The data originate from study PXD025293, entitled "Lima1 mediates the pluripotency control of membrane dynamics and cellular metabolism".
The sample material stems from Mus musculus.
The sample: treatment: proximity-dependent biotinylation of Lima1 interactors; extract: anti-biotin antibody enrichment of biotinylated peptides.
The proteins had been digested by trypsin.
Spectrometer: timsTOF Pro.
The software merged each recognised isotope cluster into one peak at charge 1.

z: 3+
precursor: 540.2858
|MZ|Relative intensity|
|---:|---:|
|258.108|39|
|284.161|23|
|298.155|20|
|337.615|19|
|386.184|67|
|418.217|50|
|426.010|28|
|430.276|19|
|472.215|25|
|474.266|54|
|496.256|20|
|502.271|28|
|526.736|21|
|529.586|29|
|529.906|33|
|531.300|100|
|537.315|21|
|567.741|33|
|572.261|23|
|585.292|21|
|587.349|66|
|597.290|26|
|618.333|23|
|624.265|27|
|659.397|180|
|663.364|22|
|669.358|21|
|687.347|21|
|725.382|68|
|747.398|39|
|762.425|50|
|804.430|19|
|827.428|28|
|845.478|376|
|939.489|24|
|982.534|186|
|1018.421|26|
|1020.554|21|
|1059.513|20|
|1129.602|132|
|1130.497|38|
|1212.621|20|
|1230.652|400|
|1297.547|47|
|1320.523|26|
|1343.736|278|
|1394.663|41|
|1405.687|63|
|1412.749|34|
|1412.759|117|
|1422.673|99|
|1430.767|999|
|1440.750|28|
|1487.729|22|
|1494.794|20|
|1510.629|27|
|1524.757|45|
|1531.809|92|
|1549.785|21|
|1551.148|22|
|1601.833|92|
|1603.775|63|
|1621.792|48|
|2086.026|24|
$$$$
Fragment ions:
| m/z | ion |
|---|---|
| 418.217 | y3 |
| 531.300 | y4 |
| 659.397 | y5 |
| 845.478 | y6 |
| 982.534 | y7 |
| 1129.602 | y8 |
| 1230.652 | y9 |
| 1343.736 | y10 |
| 1430.767 | y11 |
| 1531.809 | y12 |
| 663.364 | y10-H2O(2+) |
| 1412.759 | y11-H2O |
| 258.108 | b3-H2O |
| 386.184 | TFH internal |
| 572.261 | TFHW internal |
Plausible peptides:
#1 STSLTFHWKLWGR (99%)
PTMs: none
Molecular formula: C77H111N21O18
Theoretical neutral mass: 1617.8416 Da
Mass error: -3.7 ppm
Share of listed intensity explained: 65%
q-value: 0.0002
Species: Mus musculus
Neutral mass: 1617.836 Da